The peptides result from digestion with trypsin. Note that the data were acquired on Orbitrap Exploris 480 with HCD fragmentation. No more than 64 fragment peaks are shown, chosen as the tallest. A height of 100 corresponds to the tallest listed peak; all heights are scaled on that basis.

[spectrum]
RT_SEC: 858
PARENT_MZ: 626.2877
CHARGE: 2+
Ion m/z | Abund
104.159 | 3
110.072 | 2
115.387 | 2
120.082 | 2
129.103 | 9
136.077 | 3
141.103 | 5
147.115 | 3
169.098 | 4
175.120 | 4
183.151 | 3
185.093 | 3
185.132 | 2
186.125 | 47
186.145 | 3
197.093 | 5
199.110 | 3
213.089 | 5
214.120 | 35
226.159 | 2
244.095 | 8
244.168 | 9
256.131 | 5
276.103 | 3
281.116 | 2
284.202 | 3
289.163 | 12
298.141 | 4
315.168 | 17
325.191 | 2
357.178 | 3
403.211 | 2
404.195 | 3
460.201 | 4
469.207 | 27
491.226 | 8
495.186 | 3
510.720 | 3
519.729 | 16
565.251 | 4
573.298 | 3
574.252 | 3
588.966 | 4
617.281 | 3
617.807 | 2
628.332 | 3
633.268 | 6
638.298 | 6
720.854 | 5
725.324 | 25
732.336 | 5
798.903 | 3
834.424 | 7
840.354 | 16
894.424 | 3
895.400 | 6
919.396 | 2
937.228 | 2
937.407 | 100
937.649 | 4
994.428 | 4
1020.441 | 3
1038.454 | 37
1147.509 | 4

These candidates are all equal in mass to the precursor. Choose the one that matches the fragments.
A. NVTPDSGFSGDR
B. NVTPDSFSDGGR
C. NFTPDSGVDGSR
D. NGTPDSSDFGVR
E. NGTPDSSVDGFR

Option B: NVTPDSFSDGGR.

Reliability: near certain, 99%
What each peak is: F immonium at 120.082 | y1 at 175.120 | internal PD-CO at 185.093 | a2 at 186.125 | b2-NH3 at 197.093 | internal TP at 199.110 | internal PD at 213.089 | b2 at 214.120 | y3 at 289.163 | b3-NH3 at 298.141 | b3 at 315.168 | y4 at 404.195 | y9-H2O++ at 460.201 | y9++ at 469.207 | y5 at 491.226 | y10-H2O++ at 510.720 | y10++ at 519.729 | prec-H2O++ at 617.281 | y6 at 638.298 | y7 at 725.324 | y8 at 840.354 | y9-H2O at 919.396 | y9 at 937.407 | b10 at 1020.441 | y10 at 1038.454